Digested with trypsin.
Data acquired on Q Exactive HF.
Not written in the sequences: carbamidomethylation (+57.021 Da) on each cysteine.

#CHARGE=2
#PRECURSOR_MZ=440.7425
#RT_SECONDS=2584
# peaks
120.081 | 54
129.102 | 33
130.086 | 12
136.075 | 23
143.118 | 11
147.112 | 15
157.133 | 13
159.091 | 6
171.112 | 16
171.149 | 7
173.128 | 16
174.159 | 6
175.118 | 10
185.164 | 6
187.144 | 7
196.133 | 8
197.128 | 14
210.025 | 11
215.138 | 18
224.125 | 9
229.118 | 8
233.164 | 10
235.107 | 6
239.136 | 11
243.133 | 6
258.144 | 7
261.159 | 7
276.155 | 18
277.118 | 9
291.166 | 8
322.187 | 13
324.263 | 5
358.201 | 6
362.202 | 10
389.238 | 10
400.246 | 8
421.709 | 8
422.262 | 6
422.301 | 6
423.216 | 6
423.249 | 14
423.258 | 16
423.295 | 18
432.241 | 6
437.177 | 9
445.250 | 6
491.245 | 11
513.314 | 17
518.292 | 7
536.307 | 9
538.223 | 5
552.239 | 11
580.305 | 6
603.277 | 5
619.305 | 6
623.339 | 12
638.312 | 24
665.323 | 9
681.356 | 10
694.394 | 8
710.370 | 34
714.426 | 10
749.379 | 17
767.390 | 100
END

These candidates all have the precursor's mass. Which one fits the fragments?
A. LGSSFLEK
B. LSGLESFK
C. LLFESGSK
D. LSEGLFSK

A.

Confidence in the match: 0.99
Annotated peaks:
mz,ion
147.112,y1
276.155,y2
389.238,y3
536.307,y4
623.339,y5
710.370,y6
767.390,y7
171.112,b2
258.144,b3
129.102,y1-H2O
130.086,y1-NH3
518.292,y4-H2O
749.379,y7-H2O
143.118,a2
120.081,immonium F